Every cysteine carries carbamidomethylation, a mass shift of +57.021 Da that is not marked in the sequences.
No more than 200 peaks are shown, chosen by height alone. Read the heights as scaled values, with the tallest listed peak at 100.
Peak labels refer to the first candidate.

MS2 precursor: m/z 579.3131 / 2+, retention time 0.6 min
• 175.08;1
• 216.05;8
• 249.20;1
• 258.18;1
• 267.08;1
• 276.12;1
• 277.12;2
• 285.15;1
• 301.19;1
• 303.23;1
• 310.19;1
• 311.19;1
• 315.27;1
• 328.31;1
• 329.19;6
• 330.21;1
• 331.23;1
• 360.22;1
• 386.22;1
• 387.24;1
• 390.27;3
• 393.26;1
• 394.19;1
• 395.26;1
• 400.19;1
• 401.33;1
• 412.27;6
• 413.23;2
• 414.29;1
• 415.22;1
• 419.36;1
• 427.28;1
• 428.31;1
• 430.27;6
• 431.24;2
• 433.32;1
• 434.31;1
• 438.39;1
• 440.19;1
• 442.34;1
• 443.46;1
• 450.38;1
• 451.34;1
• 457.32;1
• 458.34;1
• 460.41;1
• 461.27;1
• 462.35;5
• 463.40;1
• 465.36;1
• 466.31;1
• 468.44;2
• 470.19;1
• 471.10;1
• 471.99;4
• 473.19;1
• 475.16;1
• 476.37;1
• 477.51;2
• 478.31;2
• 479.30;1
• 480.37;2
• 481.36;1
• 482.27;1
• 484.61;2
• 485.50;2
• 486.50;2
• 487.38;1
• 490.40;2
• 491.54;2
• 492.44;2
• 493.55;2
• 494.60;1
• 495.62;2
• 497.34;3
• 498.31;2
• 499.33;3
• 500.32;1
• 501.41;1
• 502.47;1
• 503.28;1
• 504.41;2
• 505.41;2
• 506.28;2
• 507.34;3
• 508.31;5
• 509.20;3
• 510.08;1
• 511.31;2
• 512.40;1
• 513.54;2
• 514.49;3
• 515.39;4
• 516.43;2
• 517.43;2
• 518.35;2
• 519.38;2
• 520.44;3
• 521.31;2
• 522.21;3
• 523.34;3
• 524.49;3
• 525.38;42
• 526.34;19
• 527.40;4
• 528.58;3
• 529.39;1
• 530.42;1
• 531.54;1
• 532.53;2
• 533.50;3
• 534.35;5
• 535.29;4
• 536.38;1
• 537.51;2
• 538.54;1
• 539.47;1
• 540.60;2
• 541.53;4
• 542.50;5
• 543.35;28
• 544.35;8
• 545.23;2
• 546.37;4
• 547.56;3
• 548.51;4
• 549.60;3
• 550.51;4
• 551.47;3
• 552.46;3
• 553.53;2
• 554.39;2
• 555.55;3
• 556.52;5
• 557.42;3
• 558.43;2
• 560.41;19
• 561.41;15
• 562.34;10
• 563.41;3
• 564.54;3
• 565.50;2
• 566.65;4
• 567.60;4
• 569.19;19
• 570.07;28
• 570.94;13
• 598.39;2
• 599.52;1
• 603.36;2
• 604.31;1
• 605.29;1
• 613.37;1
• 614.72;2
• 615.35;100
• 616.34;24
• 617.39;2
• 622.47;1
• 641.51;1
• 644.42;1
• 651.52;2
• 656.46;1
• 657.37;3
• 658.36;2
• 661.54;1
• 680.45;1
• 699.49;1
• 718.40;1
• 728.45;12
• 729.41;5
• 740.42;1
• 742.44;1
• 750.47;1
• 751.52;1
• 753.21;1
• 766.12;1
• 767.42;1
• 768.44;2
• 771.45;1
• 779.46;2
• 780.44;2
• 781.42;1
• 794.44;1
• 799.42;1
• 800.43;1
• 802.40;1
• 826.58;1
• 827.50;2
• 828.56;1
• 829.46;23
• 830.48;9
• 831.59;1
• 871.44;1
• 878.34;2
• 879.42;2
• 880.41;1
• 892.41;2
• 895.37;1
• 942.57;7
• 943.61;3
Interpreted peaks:
216.05  b2
329.19  b3
390.27  y3
412.27  b4-H2O
430.27  b4
431.24  b4 iso1
515.39  a5
525.38  b5-H2O
543.35  b5
544.35  b5 iso1
615.35  y5
616.34  y5 iso1
728.45  y6
729.41  y6 iso1
829.46  y7
830.48  y7 iso1
942.57  y8
943.61  y8 iso1
First choice: TNITIPQSQR [99%]
Formula: C48H84N16O17 | Monoisotopic mass: 1156.6200 Da | Mass error: -7.2 ppm | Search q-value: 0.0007 | Measured neutral mass: 1156.612 Da

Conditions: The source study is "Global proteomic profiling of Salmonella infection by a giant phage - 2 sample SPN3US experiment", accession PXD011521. The peptides come from proteins digested with trypsin. Data acquired on LTQ Orbitrap Velos. MS2 resolution: low (0.5 m/z tolerance).